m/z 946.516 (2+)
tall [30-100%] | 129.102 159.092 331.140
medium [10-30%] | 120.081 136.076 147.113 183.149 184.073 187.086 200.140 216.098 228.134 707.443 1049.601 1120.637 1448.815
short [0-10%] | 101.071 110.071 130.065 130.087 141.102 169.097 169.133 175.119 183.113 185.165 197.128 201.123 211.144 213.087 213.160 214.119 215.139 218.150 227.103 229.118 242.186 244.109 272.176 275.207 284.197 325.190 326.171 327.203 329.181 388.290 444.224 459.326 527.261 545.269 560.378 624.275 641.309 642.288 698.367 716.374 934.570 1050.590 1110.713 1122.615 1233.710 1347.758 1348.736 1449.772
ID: SGWLTNIADNIFTALKK (prob. 99%)
Modified residues: none | Monoisotopic mass: 1891.0203 Da | Matched intensity: 68% | Backbone bonds with an ion: 13 of 16 | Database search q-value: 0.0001 | Measured neutral mass: 1891.017 Da
Peak labels: 120.081 [immonium F], 129.102 [y1-H2O+], 130.087 [y1-NH3+], 147.113 [y1+], 159.092 [immonium W], 197.128 [internal-LT-H2O], 200.140 [internal-NI-CO], 215.139 [internal-LT], 216.098 [internal-TN], 228.134 [internal-NI], 242.186 [internal-LK], 244.109 [internal-GW], 275.207 [y2+], 329.181 [internal-LTN], 331.140 [b3+], 388.290 [y3+], 444.224 [b4+], 459.326 [y4+], 527.261 [b5-H2O+], 545.269 [b5+], 560.378 [y5+], 641.309 [b6-H2O+], 642.288 [b6-NH3+], 707.443 [y6+], 934.570 [y8+], 1049.601 [y9+], 1120.637 [y10+], 1233.710 [y11+], 1347.758 [y12+], 1448.815 [y13+]

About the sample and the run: The specimen is from Neurospora crassa. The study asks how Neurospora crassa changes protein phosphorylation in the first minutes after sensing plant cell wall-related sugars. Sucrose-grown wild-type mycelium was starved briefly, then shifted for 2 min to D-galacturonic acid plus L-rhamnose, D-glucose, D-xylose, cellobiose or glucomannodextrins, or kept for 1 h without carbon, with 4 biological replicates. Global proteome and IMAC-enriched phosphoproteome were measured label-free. Experimental condition: strain: FGSC 2489; genotype: wild type; medium: Vogel's salts, pre-grown on 2% sucrose; treatment: glucomannodextrins; dose: 2 mM; time: 2 minute. The protein sample was treated with trypsin for digestion. Instrument used: Q Exactive.